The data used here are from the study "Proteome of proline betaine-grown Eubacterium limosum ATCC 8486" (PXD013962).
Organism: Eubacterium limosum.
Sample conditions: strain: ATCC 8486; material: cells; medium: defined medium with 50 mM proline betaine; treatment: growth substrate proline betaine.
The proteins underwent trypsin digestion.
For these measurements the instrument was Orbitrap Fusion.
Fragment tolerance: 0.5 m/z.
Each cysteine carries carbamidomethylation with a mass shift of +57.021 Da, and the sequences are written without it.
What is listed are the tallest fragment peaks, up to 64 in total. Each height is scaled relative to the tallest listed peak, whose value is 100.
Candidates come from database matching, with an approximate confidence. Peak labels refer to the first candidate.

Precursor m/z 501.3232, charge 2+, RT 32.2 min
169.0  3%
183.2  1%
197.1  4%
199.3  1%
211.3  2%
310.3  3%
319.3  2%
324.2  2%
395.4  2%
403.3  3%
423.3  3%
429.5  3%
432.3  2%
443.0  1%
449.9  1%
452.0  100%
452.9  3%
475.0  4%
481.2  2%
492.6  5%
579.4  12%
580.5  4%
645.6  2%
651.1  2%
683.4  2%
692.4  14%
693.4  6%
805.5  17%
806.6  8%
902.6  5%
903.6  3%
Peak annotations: 452.0 y8(2+) | 805.5 y7 | 692.4 y6 | 579.4 y5 | 806.6 y7 13C | 693.4 y6 13C | 902.6 y8 | 492.6 precursor-H2O(2+) | 197.1 b2 | 580.5 y5 13C | 423.3 b4 | 403.3 y7(2+) | 903.6 y8 13C | 310.3 b3 | 169.0 a2 | 395.4 a4 | 319.3 y3 | 683.4 b6
Candidate: VPILFLTAK
Conf.: 0.99
Chemical formula: C50H84N10O11
Error: -0.3 ppm
Share of listed intensity explained: 88%
Bonds covered: 5 of 8
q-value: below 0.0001
Protein match: Stage 0 sporulation protein A homolog (B2M23_15250, A0AAC9QWB6)
Taxon: Eubacterium limosum
Observed mass: 1000.632 Da
Residues the ladder does not order: F5-L6, T7-K9